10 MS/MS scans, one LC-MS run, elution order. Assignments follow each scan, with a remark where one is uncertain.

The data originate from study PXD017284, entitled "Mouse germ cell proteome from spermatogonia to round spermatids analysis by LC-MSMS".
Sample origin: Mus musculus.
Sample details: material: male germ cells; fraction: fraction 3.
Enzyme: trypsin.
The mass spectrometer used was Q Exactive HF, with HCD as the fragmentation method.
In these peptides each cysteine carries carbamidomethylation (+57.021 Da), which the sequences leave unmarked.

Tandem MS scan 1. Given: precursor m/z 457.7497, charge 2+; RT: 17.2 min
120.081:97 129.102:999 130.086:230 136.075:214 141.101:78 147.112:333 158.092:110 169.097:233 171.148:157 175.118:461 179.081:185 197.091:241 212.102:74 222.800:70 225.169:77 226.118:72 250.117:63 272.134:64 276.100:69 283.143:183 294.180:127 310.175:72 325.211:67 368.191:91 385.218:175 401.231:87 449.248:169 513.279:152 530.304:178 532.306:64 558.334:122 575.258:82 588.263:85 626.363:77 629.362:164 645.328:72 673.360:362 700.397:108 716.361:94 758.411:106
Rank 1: VVKDYYK [strong]
Chemical formula: C44H67N9O12; Share of listed intensity explained: 36%; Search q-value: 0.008
Annotation:
120.081 97 none
129.102 999 y1-H2O+
130.086 230 y1-NH3+
136.075 214 immonium Y
141.101 78 none
147.112 333 y1+
158.092 110 none
169.097 233 none
171.148 157 a2+
175.118 461 none
179.081 185 none
197.091 241 none
212.102 74 none
222.800 70 none
225.169 77 none
226.118 72 none
250.117 63 none
272.134 64 none
276.100 69 none
283.143 183 none
294.180 127 none
310.175 72 y2+
325.211 67 none
368.191 91 none
385.218 175 none
401.231 87 none
449.248 169 parent-NH3++
513.279 152 none
530.304 178 none
532.306 64 none
558.334 122 none
575.258 82 none
588.263 85 y4+
626.363 77 none
629.362 164 none
645.328 72 none
673.360 362 none
700.397 108 none
716.361 94 y5+
758.411 106 none

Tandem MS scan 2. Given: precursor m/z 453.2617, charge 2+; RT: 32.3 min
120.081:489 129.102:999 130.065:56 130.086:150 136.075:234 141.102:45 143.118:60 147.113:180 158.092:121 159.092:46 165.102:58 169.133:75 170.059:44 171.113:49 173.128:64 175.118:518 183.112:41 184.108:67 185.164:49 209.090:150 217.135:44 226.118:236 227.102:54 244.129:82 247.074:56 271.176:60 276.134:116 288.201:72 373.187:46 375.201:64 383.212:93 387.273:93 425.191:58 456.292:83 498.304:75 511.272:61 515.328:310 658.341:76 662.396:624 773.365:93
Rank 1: DKFQVLR [strong]
Chemical formula: C41H68N12O11; Share of listed intensity explained: 50%; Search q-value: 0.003
Annotation:
120.081 489 immonium F
129.102 999 none
130.065 56 none
130.086 150 none
136.075 234 none
141.102 45 none
143.118 60 none
147.113 180 none
158.092 121 y1-NH3+
159.092 46 none
165.102 58 none
169.133 75 none
170.059 44 none
171.113 49 none
173.128 64 none
175.118 518 y1+
183.112 41 none
184.108 67 none
185.164 49 none
209.090 150 none
217.135 44 none
226.118 236 b2-H2O+
227.102 54 b2-NH3+
244.129 82 b2+
247.074 56 none
271.176 60 y2-NH3+
276.134 116 int. FQ
288.201 72 y2+
373.187 46 b3-H2O+
375.201 64 int. FQV
383.212 93 none
387.273 93 y3+
425.191 58 none
456.292 83 none
498.304 75 y4-NH3+
511.272 61 none
515.328 310 y4+
658.341 76 none
662.396 624 y5+
773.365 93 none

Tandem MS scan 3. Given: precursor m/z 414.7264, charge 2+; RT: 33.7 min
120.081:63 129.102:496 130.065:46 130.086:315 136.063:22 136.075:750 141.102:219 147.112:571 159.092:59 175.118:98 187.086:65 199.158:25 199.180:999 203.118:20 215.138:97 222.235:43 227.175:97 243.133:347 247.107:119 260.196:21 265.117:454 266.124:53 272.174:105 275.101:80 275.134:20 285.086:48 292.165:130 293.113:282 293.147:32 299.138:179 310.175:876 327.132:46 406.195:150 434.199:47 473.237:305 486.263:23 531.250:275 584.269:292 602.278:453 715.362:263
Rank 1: no reliable match

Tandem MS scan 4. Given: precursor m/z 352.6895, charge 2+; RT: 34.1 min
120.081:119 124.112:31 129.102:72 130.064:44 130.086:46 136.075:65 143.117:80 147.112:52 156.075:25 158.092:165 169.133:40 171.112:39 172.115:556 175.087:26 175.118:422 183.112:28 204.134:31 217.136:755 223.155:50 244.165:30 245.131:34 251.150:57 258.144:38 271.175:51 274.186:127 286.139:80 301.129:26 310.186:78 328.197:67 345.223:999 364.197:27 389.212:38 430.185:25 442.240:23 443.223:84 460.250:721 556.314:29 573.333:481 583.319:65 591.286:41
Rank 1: MLAGNAK [weak] / MLGAGGAK [weak]
Annotation (best match):
120.081 119 none
124.112 31 none
129.102 72 y1-H2O+
130.064 44 none
130.086 46 y1-NH3+
136.075 65 none
143.117 80 none
147.112 52 y1+
156.075 25 none
158.092 165 none
169.133 40 none
171.112 39 none
172.115 556 none
175.087 26 none
175.118 422 none
183.112 28 none
204.134 31 none
217.136 755 a2+
223.155 50 none
244.165 30 none
245.131 34 b2+
251.150 57 none
258.144 38 none
271.175 51 none
274.186 127 none
286.139 80 none
301.129 26 none
310.186 78 none
328.197 67 none
345.223 999 none
364.197 27 none
389.212 38 y4+
430.185 25 none
442.240 23 none
443.223 84 y5-NH3+
460.250 721 y5+
556.314 29 none
573.333 481 y6+
583.319 65 none
591.286 41 none

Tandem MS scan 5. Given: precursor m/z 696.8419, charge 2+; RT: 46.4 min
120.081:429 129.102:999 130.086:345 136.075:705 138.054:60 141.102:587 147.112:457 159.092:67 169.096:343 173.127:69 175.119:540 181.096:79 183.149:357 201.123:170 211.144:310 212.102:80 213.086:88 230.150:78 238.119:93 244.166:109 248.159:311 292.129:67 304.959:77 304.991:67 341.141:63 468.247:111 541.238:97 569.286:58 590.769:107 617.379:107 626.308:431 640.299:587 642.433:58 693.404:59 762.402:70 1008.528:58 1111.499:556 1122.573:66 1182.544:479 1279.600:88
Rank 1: no confident match

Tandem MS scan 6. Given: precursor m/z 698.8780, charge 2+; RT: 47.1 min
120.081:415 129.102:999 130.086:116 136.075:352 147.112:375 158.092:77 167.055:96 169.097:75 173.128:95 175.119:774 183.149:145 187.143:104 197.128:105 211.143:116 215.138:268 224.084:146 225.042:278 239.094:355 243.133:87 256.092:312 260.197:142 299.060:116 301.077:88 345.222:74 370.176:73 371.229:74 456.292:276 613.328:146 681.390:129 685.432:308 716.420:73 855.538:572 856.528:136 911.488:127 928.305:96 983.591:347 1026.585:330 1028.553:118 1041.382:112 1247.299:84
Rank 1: no confident match

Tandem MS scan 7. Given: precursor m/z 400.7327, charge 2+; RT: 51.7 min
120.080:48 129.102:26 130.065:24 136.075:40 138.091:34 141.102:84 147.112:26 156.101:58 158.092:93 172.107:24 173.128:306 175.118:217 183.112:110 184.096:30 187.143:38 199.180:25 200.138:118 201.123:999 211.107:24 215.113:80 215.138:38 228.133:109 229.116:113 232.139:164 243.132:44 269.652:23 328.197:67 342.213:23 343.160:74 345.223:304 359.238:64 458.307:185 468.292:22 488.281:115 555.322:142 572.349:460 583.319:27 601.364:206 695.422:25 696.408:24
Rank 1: DLNILGR [strong]
Chemical formula: C34H61N11O11; Share of listed intensity explained: 68%; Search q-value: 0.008
Annotation:
120.080 48 none
129.102 26 none
130.065 24 none
136.075 40 none
138.091 34 none
141.102 84 none
147.112 26 none
156.101 58 none
158.092 93 y1-NH3+
172.107 24 none
173.128 306 none
175.118 217 y1+
183.112 110 none
184.096 30 none
187.143 38 none
199.180 25 none
200.138 118 int. LN-CO
201.123 999 a2+
211.107 24 b2-H2O+
215.113 80 y2-NH3+
215.138 38 none
228.133 109 int. LN
229.116 113 b2+
232.139 164 y2+
243.132 44 none
269.652 23 none
328.197 67 y3-NH3+
342.213 23 none
343.160 74 b3+
345.223 304 y3+
359.238 64 none
458.307 185 y4+
468.292 22 none
488.281 115 none
555.322 142 y5-NH3+
572.349 460 y5+
583.319 27 none
601.364 206 none
695.422 25 none
696.408 24 none

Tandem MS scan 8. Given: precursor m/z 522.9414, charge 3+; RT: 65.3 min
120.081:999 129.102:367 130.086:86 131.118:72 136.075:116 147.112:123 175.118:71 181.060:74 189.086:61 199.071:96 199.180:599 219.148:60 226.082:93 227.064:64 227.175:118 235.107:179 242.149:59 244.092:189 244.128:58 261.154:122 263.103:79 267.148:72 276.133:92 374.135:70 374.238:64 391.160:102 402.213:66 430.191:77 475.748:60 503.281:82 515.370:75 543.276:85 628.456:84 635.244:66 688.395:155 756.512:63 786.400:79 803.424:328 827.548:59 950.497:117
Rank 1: no confident match

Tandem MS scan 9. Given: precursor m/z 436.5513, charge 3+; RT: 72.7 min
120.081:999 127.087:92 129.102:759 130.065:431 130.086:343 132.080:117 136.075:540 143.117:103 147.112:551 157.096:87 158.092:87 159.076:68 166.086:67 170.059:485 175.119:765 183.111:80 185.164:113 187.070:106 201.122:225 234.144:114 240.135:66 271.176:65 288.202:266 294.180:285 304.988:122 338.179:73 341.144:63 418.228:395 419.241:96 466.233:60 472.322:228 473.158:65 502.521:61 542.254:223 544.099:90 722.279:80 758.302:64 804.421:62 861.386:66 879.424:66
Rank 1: not identified

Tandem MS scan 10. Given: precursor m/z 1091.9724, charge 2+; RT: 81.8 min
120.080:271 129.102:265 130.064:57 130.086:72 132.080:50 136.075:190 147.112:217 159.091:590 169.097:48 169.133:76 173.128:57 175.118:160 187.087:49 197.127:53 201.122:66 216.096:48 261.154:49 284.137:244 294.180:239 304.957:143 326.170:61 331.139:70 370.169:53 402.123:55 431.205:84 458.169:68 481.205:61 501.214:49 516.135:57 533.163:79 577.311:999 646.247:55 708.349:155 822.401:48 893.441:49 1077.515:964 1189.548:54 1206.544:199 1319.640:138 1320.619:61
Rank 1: no confident match